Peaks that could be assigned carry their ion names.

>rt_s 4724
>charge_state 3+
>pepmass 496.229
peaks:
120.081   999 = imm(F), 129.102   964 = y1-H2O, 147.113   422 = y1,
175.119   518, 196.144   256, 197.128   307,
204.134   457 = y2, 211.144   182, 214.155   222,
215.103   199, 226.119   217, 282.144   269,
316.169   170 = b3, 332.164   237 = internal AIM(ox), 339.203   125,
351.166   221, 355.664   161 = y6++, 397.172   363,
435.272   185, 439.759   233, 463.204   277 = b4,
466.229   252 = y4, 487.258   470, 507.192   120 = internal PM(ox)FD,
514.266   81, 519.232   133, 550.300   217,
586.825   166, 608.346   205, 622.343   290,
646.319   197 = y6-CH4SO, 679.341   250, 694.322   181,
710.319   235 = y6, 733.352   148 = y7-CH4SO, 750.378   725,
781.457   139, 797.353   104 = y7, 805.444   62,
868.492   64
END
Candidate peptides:
1) MAIM(ox)VQSPM(ox)FDGK - about even
2) M(ox)AIMVQSPM(ox)FDGK - about even
Measured neutral mass: 1485.665 Da

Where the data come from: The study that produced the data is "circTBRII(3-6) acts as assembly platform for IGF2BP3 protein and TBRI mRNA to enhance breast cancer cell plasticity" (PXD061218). Sample origin: Homo sapiens. Proteolysis was carried out with trypsin. For these measurements the instrument was Orbitrap Exploris 480 and fragmentation was done by HCD.